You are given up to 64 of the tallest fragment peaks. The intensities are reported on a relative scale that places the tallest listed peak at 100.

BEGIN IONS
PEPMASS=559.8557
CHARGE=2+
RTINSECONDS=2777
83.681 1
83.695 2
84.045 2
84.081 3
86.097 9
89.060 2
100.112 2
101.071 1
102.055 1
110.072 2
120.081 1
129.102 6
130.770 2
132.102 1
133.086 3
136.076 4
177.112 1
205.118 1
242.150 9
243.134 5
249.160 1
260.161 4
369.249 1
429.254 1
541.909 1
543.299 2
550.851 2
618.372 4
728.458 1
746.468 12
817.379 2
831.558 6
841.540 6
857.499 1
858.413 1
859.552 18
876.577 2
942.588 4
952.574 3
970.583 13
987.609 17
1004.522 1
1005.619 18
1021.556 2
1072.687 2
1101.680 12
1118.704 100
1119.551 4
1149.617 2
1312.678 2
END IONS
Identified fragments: 132.102 y1 | 260.161 y2 | 618.372 b5 | 746.468 b6 | 859.552 b7 | 987.609 b8 | 242.150 y2-H2O | 243.134 y2-NH3 | 728.458 b6-H2O | 841.540 b7-H2O | 970.583 b8-NH3 | 831.558 a7 | 550.851 p-H2O 2+ | 1118.704 p | 84.045 immonium Q-NH3 | 84.081 immonium K-NH3 | 86.097 immonium L/I | 101.071 immonium Q | 136.076 immonium Y
Candidates:
1) RLYGKKIQL: near certain, 99%
Elemental formula: C52H91N15O12 | Calculated monoisotopic mass: 1117.6972 Da | Mass error: -0.3 ppm | Bonds covered: 4 of 8 | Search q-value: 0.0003 | Protein's organism: Homo sapiens | Residues whose order the peaks leave open: R1-K5

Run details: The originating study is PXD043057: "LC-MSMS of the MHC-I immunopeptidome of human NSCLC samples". The sample under study is from Homo sapiens. The sample: material: lung tumor tissue; clinical group: non-small cell lung carcinoma; extract: MHC class I immunoprecipitation (W6/32), eluted peptides. Data were acquired on peptides that had not been treated with a protease. Note that the instrument was orbitrap.